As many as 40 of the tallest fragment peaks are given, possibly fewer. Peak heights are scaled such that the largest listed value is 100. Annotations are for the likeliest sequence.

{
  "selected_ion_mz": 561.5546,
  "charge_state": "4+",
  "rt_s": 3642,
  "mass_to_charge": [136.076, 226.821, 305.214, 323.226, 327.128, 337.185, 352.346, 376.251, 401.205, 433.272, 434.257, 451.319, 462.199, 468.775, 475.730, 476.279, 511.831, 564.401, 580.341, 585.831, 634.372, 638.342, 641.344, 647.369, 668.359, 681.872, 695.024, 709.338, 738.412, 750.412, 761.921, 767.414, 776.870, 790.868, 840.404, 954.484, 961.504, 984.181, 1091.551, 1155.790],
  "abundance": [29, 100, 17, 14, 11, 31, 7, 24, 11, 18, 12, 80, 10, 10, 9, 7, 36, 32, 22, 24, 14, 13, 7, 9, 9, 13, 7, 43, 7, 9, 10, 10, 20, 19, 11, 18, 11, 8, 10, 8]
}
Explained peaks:
* 136.076 = Imm-Y
* 305.214 = whole tag
* 327.128 = int. PGGD
* 451.319 = y1
* 564.401 = y2
* 647.369 = b3
* 709.338 = b11++
* 790.868 = b12++
* 840.404 = b13++
* 954.484 = b6
* 1091.551 = b7
Suggested sequence: [+304.2071]-INDSYGHPGGDYVLK[+304.2071] (99%)
Formula: C89[13C]14H157N21[15N]4O30 | Theoretical neutral mass: 2242.1879 Da | Mass error: +0.6 ppm | Backbone bonds with an ion: 7 of 14 | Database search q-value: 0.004 | From protein: diguanylate cyclase (Bd0742, Q6MPU8) | Position in protein: 202-216 | Protein's organism: Bdellovibrio bacteriovorus | Stretches of unproven order: I1-D3, S4-G6, P8-D11

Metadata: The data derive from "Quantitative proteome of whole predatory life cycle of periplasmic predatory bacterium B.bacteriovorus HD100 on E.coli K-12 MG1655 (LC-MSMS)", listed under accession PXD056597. Taxonomy: Bdellovibrio bacteriovorus HD100. Conditions of this sample: strain: HD100 and K-12 MG1655; material: cell pellet; genotype: wild type; medium: Ca/HEPES buffer. Proteins were proteolysed with trypsin. What were the spectra measured on? Orbitrap Fusion Lumos.